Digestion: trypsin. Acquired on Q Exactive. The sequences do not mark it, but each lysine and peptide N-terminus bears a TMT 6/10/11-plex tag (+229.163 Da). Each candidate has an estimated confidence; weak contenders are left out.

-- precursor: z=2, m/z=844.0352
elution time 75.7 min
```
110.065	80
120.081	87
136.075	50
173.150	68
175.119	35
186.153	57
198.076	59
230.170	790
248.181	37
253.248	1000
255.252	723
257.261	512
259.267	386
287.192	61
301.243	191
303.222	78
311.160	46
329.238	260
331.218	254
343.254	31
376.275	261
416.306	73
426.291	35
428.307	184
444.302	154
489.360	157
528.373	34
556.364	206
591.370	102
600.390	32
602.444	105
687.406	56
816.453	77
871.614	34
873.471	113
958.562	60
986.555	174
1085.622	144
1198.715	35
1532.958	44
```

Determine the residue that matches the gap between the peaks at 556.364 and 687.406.
The distance between the peaks is 131.042, which fits the residue mass of methionine (M), 131.040.

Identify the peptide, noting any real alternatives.
VVQMEGLVILK, 0.99

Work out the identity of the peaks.
m/z 230.170: tag ion
m/z 301.243: a1
m/z 329.238: b1
m/z 376.275: y1
m/z 428.307: b2
m/z 489.360: y2
m/z 528.373: a3
m/z 556.364: b3
m/z 602.444: y3
m/z 687.406: b4
m/z 816.453: b5
m/z 871.614: y6
m/z 873.471: b6
m/z 958.562: a7
m/z 986.555: b7
m/z 1085.622: b8
m/z 1198.715: b9

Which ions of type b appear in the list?
b1, b2, b3, b4, b5, b6, b7, b8 and b9.

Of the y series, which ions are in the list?
y1, y2, y3 and y6.

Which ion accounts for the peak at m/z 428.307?
The peak at m/z 428.307 is the ion b2, which here means the first 2 residues (VV), charge 1+.